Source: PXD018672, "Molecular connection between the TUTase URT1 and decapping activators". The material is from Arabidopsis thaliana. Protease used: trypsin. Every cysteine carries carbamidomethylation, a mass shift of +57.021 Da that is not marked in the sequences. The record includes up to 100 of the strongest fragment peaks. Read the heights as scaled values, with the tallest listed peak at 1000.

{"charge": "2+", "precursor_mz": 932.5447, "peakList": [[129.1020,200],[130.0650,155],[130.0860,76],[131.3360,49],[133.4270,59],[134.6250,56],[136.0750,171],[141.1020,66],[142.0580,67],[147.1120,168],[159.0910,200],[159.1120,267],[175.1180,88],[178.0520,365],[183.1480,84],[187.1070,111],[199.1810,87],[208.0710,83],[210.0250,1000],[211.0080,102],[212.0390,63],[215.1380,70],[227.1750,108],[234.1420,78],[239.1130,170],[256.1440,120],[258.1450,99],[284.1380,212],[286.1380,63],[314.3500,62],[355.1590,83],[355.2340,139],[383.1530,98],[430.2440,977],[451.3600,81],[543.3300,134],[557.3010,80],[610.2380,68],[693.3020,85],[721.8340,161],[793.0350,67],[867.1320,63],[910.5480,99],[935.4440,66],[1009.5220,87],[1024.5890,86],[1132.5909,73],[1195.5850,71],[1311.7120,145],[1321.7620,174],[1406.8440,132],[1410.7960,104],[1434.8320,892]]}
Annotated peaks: 129.1020 (y1-H2O), 130.0860 (y1-NH3), 147.1120 (y1), 159.0910 (immonium W), 159.1120 (internal VS-CO), 187.1070 (internal VS), 199.1810 (a2), 227.1750 (b2), 256.1440 (internal PW-CO), 284.1380 (internal PW), 355.2340 (b3), 430.2440 (y3), 543.3300 (y4), 910.5480 (b8), 1024.5890 (b9), 1311.7120 (y11), 1321.7620 (b12), 1406.8440 (a13), 1410.7960 (y12), 1434.8320 (b13)
Candidate: IIQVVSNRNPSLLPWK (99%)
Share of listed intensity explained: 52%
Measured neutral mass: 1863.075 Da
Stretches of unproven order: S6-R8, P10-L12, P14-W15